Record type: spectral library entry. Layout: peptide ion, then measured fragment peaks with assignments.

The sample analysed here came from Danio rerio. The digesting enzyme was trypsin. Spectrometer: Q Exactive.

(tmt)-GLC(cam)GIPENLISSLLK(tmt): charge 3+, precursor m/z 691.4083
"120.0811","21"
"151.5468","2"
"173.1287","3"
"183.1126","2"
"199.1080","3" <internal-PE-28>
"227.1034","22" <internal-PE>
"230.1708","23" <whole tag>
"248.1808","2"
"270.1446","4"
"313.1505","3"
"341.1460","47" <internal-PEN>
"343.2553","3"
"354.0079","3"
"358.7292","2"
"376.2760","47" <y1>
"400.2771","4" <b2>
"426.2365","3"
"454.2305","11" <internal-IPEN>
"463.3097","10"
"489.3607","46" <y2>
"490.3244","3"
"532.3145","3" <a3>
"560.3077","12" <b3>
"592.3229","5"
"602.4438","9" <y3>
"610.3737","3"
"617.3284","55" <b4>
"689.4759","12" <y4>
"702.4177","50" <a5>
"717.4501","8"
"729.4106","3"
"730.4123","100" <b5>
"776.5089","35" <y5>
"889.5891","4" <y6>
"956.5079","5" <b7>
"1070.5493","26" <b8>
"1183.6318","3" <b9>
Confidence: 0.99